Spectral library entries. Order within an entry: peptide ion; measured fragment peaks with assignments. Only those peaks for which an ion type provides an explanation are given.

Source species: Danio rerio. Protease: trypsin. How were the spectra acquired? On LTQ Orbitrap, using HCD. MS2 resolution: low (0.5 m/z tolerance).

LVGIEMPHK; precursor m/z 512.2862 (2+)
147.0 10 y1
185.2 92 a2
213.2 20 b2
270.2 13 b3
284.2 9 y2
355.3 6 a4
363.2 6 y3-H2O
381.2 40 y3
382.2 5 y3 isotope
456.0 11 y8²⁺
494.4 15 b5-H2O
623.3 5 y5-H2O
641.3 24 y5
642.4 7 y5 isotope
736.5 3 y6-H2O
793.4 7 y7-H2O
811.4 100 y7
812.4 49 y7 isotope
877.5 3 b8
910.4 11 y8
Certainty: 0.99

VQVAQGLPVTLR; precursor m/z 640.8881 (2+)
158.0 20 y1-NH3
175.1 22 y1
211.1 36 b2-NH3
228.1 100 b2
299.1 27 a3
327.1 22 b3
370.2 17 a4
389.2 14 y3
568.4 22 y5-NH3
585.3 48 y5
586.2 19 y5 isotope
755.4 43 y7
756.6 23 y7 isotope
883.5 47 y8
884.5 23 y8 isotope
954.4 77 y9
955.6 29 y9 isotope
1036.7 6 y10-NH3
1053.7 94 y10
1054.5 21 y10 isotope
1181.6 5 y11
Certainty: 0.99

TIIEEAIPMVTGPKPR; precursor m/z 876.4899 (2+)
175.1 1 y1
187.2 10 a2
215.1 13 b2
272.3 2 y2
328.3 6 b3
443.2 7 y8²⁺
457.3 4 b4
491.8 5 y9²⁺
568.4 3 b5-H2O
586.4 6 b5
639.3 16 b6-H2O
655.4 4 y6
657.3 18 b6
658.3 4 b6 isotope
752.3 4 b7-H2O
754.4 2 y7
769.5 6 y14²⁺
965.4 3 y9-NH3
982.5 100 y9
983.5 41 y9 isotope
1095.6 14 y10
1096.6 7 y10 isotope
1166.7 11 y11
1167.6 5 y11 isotope
1277.7 1 y12-H2O
1295.7 6 y12
1296.8 6 y12 isotope
1424.7 10 y13
1425.7 6 y13 isotope
1537.7 4 y14
1538.8 3 y14 isotope
Certainty: 0.99